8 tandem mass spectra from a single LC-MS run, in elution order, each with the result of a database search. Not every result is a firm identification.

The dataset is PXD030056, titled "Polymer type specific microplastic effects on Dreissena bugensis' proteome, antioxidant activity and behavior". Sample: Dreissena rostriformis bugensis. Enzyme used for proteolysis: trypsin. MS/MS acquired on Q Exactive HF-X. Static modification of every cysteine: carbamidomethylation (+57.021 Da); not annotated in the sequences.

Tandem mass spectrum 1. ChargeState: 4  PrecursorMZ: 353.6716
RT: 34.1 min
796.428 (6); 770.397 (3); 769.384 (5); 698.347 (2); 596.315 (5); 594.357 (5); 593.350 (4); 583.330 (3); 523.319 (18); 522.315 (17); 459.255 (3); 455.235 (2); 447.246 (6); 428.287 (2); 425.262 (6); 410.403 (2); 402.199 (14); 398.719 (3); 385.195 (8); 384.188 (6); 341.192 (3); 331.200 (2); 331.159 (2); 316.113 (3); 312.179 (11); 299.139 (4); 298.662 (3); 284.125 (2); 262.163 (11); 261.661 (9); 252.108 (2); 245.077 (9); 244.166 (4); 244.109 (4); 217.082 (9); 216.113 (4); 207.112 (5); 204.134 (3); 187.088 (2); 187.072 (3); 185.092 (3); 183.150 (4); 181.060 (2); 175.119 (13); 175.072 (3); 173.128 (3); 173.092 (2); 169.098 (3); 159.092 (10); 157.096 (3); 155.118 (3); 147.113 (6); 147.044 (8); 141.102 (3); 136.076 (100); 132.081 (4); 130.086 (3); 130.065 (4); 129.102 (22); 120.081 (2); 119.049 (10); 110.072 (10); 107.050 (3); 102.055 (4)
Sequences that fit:
#1 YYAGWADKNHGK with an M+2 precursor: confident
Marked peaks: 136.076 (immonium Y); 129.102 (y1-H2O); 159.092 (immonium W); 110.072 (immonium H); 147.113 (y1); 299.139 (a2); 130.086 (y1-NH3); 583.330 (y5); 204.134 (y2); 341.192 (y3); 455.235 (y4)

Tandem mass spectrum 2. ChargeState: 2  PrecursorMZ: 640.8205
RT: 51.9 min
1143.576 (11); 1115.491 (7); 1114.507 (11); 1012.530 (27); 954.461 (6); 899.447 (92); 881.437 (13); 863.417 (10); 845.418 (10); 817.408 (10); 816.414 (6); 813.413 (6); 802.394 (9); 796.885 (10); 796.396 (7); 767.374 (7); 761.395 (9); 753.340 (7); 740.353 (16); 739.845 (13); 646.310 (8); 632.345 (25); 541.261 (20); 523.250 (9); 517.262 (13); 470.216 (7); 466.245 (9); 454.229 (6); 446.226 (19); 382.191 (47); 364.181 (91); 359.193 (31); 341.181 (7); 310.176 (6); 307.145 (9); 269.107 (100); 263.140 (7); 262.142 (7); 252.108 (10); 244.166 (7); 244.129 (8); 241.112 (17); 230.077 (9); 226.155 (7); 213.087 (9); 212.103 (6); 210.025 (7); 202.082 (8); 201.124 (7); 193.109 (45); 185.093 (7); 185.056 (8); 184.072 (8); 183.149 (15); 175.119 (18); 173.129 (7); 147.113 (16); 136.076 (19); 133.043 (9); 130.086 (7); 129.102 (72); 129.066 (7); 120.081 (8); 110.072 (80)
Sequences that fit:
#1 HMIPGVEASPDK: confident
Marked peaks: 269.107 (b2); 899.447 (y9); 364.181 (b3-H2O); 110.072 (immonium H); 129.102 (y1-H2O); 382.191 (b3); 359.193 (y3); 1012.530 (y10); 541.261 (int. PGVEAS); 446.226 (y4); 241.112 (a2); 147.113 (y1); 517.262 (y5); 881.437 (y9-H2O); 1143.576 (y11); 817.408 (b8-H2O); 802.394 (y8); 213.087 (int. PD); 244.129 (y2-H2O); 646.310 (y6); 130.086 (y1-NH3); 185.093 (int. SP); 341.181 (y3-H2O); 262.142 (y2); 454.229 (int. PGVEA)

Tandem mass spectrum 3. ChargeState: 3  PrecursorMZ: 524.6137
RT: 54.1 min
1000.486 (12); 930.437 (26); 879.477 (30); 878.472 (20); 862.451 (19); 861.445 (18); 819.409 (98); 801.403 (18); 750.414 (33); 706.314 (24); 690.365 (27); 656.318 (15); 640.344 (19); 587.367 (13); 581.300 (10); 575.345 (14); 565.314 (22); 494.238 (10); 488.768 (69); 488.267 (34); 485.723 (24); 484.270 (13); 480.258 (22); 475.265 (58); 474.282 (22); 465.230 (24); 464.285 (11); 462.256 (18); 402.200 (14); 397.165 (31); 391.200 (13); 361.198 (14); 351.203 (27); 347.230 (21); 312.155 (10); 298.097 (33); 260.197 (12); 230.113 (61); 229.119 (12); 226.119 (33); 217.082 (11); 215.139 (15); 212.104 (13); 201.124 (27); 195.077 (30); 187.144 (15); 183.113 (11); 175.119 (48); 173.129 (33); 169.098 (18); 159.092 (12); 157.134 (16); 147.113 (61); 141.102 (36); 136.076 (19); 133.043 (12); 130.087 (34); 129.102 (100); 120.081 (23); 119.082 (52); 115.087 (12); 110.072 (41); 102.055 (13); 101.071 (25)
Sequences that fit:
#1 KLESLCSIHENIK with an M+1 precursor: possible
Marked peaks: 129.102 (y1-H2O); 147.113 (y1); 110.072 (immonium H); 130.087 (y1-NH3); 640.344 (y5); 656.318 (b11++); 102.055 (immonium E); 1000.486 (y8); 260.197 (y2); 133.043 (immonium C(cam)); 312.155 (y5-NH3++)

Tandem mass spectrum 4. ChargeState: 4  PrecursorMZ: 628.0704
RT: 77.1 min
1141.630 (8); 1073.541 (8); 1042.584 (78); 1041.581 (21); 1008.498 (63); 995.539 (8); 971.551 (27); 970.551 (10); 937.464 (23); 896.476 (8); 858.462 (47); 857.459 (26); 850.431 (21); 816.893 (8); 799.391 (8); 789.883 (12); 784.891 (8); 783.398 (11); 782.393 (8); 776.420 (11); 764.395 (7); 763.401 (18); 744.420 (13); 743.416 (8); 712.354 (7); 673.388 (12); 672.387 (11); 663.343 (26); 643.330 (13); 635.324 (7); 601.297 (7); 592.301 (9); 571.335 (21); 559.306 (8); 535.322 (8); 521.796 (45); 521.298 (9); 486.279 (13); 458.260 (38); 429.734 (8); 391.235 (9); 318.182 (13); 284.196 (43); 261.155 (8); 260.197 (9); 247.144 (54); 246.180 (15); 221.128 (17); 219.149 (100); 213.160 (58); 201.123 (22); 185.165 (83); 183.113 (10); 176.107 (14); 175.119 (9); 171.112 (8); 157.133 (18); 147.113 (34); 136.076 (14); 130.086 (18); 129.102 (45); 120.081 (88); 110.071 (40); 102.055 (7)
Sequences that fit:
#1 EVGEHLVNVYRN(+0.98)GQHIANSPFK: possible
#2 EVGEHLVN(+0.98)VYRNGQHIANSPFK: unlikely
#3 EVGEHLVNVYRNGQ(+0.98)HIANSPFK: unlikely
Marked peaks for the leading candidate: 120.081 (immonium F); 129.102 (y1-H2O); 110.071 (immonium H); 147.113 (y1); 663.343 (y6); 201.123 (a2); 130.086 (y1-NH3); 136.076 (immonium Y); 789.883 (b14-H2O++); 776.420 (y7); 391.235 (y3); 592.301 (y5); 896.476 (y8-NH3); 102.055 (a1); 764.395 (b7)

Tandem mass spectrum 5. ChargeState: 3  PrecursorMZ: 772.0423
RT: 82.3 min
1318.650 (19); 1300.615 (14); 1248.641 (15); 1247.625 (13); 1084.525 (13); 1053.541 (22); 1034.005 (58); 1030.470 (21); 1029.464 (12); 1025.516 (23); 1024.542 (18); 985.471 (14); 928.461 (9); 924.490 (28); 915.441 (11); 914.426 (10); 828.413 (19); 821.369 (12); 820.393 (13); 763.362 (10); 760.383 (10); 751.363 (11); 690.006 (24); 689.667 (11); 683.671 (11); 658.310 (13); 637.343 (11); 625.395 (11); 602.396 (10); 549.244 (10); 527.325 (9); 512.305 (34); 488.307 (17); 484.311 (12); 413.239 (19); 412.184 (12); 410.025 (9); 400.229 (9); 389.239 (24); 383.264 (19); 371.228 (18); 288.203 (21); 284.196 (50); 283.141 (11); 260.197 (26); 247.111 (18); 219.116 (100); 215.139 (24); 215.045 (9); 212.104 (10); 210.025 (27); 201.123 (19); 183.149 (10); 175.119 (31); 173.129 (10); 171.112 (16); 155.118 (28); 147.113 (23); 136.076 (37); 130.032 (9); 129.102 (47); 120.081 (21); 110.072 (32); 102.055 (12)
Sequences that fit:
#1 M(+15.99)VPNAEHSLAGHETSVMFAIR with an M+1 precursor: confident
Marked peaks: 219.116 (a2); 1034.005 (y19++); 110.072 (immonium H); 175.119 (y1); 924.490 (y8); 1053.541 (y9); 288.203 (y2); 120.081 (immonium F); 828.413 (y15++); 1318.650 (y12); 247.111 (b2); 985.471 (y18++); 1247.625 (y11); 412.184 (int. PNAE); 102.055 (immonium E); 283.141 (int. PNA); 751.363 (y14-NH3++); 637.343 (y5); 549.244 (int. PNAEH); 928.461 (y17++)

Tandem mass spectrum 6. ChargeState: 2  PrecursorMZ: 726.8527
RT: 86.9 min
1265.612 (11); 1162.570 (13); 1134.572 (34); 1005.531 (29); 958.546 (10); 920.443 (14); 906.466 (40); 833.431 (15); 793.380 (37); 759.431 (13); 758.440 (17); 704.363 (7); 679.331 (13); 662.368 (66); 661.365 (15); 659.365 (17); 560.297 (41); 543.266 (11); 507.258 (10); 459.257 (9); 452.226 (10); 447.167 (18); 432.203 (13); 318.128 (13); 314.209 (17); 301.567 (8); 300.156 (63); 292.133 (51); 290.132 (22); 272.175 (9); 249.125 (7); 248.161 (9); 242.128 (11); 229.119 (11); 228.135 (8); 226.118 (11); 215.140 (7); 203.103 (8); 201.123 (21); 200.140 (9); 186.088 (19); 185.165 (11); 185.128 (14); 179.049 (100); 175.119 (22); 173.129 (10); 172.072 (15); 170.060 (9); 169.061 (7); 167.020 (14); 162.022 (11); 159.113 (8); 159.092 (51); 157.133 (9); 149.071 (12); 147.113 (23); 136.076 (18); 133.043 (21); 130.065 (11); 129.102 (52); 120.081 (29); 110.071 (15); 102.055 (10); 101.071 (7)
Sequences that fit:
#1 WMEVINSATSSAR with an M+1 precursor: confident
Marked peaks: 159.092 (immonium W); 906.466 (y9); 793.380 (y8); 1134.572 (y11); 1005.531 (y10); 175.119 (y1); 290.132 (a2); 447.167 (b3); 318.128 (b2); 679.331 (y7); 1265.612 (y12); 102.055 (immonium E)

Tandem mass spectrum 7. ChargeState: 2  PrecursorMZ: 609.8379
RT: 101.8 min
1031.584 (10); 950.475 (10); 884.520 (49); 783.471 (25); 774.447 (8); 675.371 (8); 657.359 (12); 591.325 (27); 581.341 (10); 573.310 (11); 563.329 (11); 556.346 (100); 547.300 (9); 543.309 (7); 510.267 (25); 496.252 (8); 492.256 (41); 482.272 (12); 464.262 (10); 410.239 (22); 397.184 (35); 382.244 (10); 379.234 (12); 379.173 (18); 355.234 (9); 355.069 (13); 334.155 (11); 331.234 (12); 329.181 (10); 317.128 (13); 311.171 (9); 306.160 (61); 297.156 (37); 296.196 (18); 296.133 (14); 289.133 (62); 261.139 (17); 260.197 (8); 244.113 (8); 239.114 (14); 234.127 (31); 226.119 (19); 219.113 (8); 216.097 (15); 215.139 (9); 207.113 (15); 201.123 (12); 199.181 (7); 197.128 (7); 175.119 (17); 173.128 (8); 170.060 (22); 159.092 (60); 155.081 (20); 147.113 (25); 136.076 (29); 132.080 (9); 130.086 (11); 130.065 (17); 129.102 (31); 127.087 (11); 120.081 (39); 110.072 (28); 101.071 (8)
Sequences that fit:
#1 WFTGGIPQAIK with an M+1 precursor: confident
Marked peaks: 556.346 (y5); 306.160 (a2); 159.092 (immonium W); 884.520 (y9); 120.081 (immonium F); 297.156 (int. PQA); 129.102 (y1-H2O); 147.113 (y1); 783.471 (y8); 410.239 (int. IPQA); 216.097 (int. TGG); 331.234 (y3); 130.086 (y1-NH3); 334.155 (b2); 329.181 (int. TGGI); 1031.584 (y10); 101.071 (immonium Q); 260.197 (y2)

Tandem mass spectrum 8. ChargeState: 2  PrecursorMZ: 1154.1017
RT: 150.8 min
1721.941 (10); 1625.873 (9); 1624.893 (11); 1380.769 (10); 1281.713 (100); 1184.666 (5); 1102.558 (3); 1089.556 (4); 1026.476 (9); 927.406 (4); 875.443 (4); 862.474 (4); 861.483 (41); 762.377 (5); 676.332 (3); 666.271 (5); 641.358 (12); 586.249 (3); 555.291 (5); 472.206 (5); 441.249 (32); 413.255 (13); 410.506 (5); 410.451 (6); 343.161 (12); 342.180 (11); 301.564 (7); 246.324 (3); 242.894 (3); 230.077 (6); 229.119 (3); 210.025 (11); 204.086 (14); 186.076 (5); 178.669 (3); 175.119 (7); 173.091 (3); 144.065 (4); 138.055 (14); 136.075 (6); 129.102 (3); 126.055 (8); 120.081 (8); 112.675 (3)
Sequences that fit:
#1 NDLENPPFVPPVILGQS(+27.99)LSDK: possible
#2 NDLENPPFVPPVILGQSLS(+27.99)DK: possible
Marked peaks for the leading candidate: 1281.713 (y12); 861.483 (y16++); 441.249 (int. PPFV); 641.358 (y12++); 343.161 (b3); 342.180 (int. PPF); 1624.893 (y15); 1380.769 (y13); 1721.941 (y16); 1026.476 (b9); 120.081 (immonium F); 230.077 (b2); 762.377 (y7); 1184.666 (y11); 666.271 (b6-NH3); 472.206 (b4); 875.443 (y8); 927.406 (b8); 586.249 (b5); 229.119 (int. DL); 129.102 (y1-H2O)